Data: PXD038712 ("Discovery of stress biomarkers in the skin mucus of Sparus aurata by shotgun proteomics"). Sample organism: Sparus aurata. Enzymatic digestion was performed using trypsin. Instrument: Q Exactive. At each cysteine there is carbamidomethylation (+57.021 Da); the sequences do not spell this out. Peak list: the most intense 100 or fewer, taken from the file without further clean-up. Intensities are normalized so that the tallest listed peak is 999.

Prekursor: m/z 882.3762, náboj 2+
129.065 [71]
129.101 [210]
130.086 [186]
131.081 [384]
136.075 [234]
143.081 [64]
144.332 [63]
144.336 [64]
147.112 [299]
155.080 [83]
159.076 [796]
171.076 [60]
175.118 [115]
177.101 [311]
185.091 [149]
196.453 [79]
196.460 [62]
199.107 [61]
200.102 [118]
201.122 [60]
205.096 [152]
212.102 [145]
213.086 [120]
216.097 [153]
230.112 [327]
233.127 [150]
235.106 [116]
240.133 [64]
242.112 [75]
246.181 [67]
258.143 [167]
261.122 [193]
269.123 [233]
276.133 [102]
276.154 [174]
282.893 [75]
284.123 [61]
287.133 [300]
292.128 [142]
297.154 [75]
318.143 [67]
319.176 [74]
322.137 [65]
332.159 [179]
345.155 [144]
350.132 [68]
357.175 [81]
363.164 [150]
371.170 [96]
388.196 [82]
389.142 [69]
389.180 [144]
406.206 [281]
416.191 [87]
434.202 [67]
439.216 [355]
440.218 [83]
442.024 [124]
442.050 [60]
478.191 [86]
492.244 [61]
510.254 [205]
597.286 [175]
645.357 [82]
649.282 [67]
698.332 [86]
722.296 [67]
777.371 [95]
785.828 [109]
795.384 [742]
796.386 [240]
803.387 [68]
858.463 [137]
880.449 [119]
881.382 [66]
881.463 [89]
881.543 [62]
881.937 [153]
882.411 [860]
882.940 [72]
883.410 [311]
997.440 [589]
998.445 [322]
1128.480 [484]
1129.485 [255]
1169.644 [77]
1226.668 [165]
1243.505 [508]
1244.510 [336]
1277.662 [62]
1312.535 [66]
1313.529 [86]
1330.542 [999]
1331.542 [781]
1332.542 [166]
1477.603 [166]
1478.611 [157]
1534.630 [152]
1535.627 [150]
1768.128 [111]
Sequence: SAAGFSDMDSPTSAYEK (confidence 0.99)
Mods: none; Elemental formula: C74H110N18O30S; Calculated mass: 1762.7356 Da; Error: +1.3 ppm; Bond coverage: 14 of 16; From protein: Hematopoietic cell-specific Lyn substrate 1 (hcls1, A0A671W328); Neutral mass: 1762.738 Da
Peak assignments: 129.065 [internal AG], 129.101 [y1-18], 130.086 [y1-17], 131.081 [a2], 136.075 [imm Y], 143.081 [internal AA], 147.112 [y1], 159.076 [b2], 177.101 [internal GF-28], 185.091 [internal SP], 199.107 [internal PT], 200.102 [internal AAG], 205.096 [internal GF], 212.102 [b3-18], 230.112 [b3], 235.106 [internal FS], 258.143 [y2-18], 269.123 [b4-18], 276.133 [internal AGF], 276.154 [y2], 287.133 [b4], 292.128 [internal GFS], 322.137 [internal SAY], 350.132 [internal FSD], 357.175 [internal PTSA], 363.164 [internal AGFS], 406.206 [a5], 416.191 [b5-18], 434.202 [b5], 439.216 [y3], 440.218 [y3 M+1], 492.244 [y4-18], 510.254 [y4], 597.286 [y5], 649.282 [internal PTSAYE], 698.332 [y6], 777.371 [y7-18], 795.384 [y7], 796.386 [y7 M+1], 997.440 [y9], 998.445 [y9 M+1], 1128.480 [y10], 1129.485 [y10 M+1], 1243.505 [y11], 1244.510 [y11 M+1], 1312.535 [y12-18], 1313.529 [y12-18 M+1], 1330.542 [y12], 1331.542 [y12 M+1], 1332.542 [y12 M+2], 1477.603 [y13], 1478.611 [y13 M+1], 1534.630 [y14], 1535.627 [y14 M+1]